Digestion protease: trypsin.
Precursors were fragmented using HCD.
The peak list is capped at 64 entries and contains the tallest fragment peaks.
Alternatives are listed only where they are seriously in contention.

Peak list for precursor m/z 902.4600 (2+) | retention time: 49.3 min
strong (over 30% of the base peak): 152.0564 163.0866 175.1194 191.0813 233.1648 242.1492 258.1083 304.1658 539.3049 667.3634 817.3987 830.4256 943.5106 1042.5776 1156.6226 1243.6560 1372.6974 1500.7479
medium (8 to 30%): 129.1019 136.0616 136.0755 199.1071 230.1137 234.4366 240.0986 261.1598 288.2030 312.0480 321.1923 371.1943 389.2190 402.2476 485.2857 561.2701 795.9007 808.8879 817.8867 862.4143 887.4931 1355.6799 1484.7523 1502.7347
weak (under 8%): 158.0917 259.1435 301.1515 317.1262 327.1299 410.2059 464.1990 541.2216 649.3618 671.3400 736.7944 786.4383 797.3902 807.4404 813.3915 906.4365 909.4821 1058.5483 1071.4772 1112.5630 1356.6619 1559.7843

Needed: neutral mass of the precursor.
Using (m/z − 1.00728) × 2, the mass is 1802.905 Da.

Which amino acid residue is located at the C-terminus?
Residue: arginine (R).

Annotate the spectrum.
  175.1194 y1 +R
  288.2030 y2 +L
  402.2476 y3 +N
  539.3049 y4 +H
  667.3634 y5 +Q
  830.4256 y6 +Y
  943.5106 y7 +L
  1042.5776 y8 +V
  1156.6226 y9 +N
  1243.6560 y10 +S
  1372.6974 y11 +E
  1500.7479 y12 +Q
  191.0813 b1 +[+43.0058]-F
  304.1658 b2 +L
  561.2701 b4 +QE
  158.0917 y1-NH3
  1355.6799 y11-NH3
  163.0866 a1
  230.1137 internal QE-CO
  240.0986 internal QE-H2O
  242.1492 internal LQ
  258.1083 internal QE
  301.1515 internal SNV
  371.1943 internal LQE
  136.0755 imm(Y)

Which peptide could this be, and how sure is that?
[+43.0058]-FLQESNVLYQHNLR
Probability: 0.99

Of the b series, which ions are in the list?
b1, b2 and b4.

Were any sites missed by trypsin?
No missed sites.

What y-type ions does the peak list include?
y1, y2, y3, y4, y5, y6, y7, y8, y9, y10, y11 and y12.

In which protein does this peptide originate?
Signal transducer and activator of transcription 3 (STAT3, P40763), residues 71 to 84.